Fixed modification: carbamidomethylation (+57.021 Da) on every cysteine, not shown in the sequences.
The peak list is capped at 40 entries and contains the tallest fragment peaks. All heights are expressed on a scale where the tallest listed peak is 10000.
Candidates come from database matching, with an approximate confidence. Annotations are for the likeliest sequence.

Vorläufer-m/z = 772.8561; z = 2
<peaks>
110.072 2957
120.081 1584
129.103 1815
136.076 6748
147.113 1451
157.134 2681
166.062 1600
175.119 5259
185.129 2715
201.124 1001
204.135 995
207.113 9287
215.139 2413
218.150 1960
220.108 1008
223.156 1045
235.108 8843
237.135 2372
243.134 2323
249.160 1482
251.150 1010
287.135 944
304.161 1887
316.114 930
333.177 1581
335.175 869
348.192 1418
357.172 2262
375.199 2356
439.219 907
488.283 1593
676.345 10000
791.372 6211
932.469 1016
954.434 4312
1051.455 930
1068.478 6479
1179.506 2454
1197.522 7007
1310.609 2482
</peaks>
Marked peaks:
* 676.345 = y6+
* 207.113 = a2+
* 235.108 = b2+
* 1197.522 = y10+
* 136.076 = imm. Y
* 1068.478 = y9+
* 791.372 = y7+
* 175.119 = y1+
* 954.434 = y8+
* 185.129 = internal IA
* 157.134 = internal IA-CO
* 1310.609 = y11+
* 1179.506 = y10-H2O+
* 215.139 = internal IE-CO
* 375.199 = y3+
* 243.134 = internal IE
* 304.161 = y2+
* 488.283 = y4+
* 348.192 = b3+
* 287.135 = y2-NH3+
* 1051.455 = y9-NH3+
What it could be:
  AYIENYDGMIAER (99%)
Mods: none; Theoretical neutral mass: 1543.6977 Da; Share of listed intensity explained: 76%; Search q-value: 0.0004; Precursor neutral mass: 1543.698 Da; Order not fixed by the main ion series: A1-Y2, G8-M9

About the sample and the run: Species listed for the study: Spodoptera frugiperda and Trichoplusia ni. The proteins were cleaved with trypsin. These are deconvoluted peaks, so an ion of higher charge, the precursor included, can appear at its 1+ m/z.